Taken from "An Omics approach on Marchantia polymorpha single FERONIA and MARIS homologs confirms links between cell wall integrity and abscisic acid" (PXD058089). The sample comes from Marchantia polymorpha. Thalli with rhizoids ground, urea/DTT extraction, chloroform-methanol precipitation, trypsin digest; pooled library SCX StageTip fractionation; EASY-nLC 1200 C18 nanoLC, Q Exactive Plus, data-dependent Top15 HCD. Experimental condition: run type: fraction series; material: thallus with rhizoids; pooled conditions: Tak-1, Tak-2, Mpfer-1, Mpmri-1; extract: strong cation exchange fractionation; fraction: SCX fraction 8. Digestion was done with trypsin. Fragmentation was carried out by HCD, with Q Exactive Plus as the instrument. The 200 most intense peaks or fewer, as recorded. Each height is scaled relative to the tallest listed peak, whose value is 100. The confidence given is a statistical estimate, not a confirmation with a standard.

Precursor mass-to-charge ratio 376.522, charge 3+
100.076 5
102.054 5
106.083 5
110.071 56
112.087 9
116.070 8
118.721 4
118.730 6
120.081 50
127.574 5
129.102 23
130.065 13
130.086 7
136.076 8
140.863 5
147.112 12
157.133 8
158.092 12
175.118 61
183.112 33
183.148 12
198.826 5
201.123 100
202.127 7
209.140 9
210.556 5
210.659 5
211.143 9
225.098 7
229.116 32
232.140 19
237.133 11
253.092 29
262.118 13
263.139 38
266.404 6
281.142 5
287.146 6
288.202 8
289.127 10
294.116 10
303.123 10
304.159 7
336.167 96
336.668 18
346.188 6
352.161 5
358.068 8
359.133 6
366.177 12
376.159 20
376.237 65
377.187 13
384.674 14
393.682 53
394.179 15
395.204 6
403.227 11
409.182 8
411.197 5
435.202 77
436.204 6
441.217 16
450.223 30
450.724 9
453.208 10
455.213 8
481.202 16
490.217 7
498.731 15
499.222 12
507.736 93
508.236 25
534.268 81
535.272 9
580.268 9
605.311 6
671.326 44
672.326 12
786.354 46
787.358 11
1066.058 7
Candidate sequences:
1. LDLDHVMER, almost certain
Mods: none
Elemental formula: C47H78N14O16S
Theoretical neutral mass: 1126.5441 Da
Bond coverage: 8 of 8
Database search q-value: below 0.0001
Neutral mass: 1126.544 Da
Residues the ladder does not order: none
Matched peaks:
- y1, 175.118
- y2, 304.159
- y3, 435.202
- y4, 534.268
- y5, 671.326
- y5^2, 336.167
- y6, 786.354
- y6^2, 393.682
- y7^2, 450.223
- y8^2, 507.736
- b2, 229.116
- y1-NH3, 158.092
- y6-H2O^2, 384.674
- y7-H2O^2, 441.217
- y8-H2O^2, 498.731
- y8-NH3^2, 499.222
- a2, 201.123
- internal HV-CO, 209.140
- internal DH-CO, 225.098
- internal HV, 237.133
- internal DH, 253.092
- internal DHV, 352.161
- internal LDH, 366.177
- internal DLDH, 481.202
- E immonium, 102.054
- H immonium, 110.071
- R-NH3 immonium, 112.087
- a2 iso1, 202.127
- y5^2 iso1, 336.668
- y6^2 iso1, 394.179
- y3 iso1, 436.204
- y7^2 iso1, 450.724
- y8^2 iso1, 508.236
- y4 iso1, 535.272
- y5 iso1, 672.326
- y6 iso1, 787.358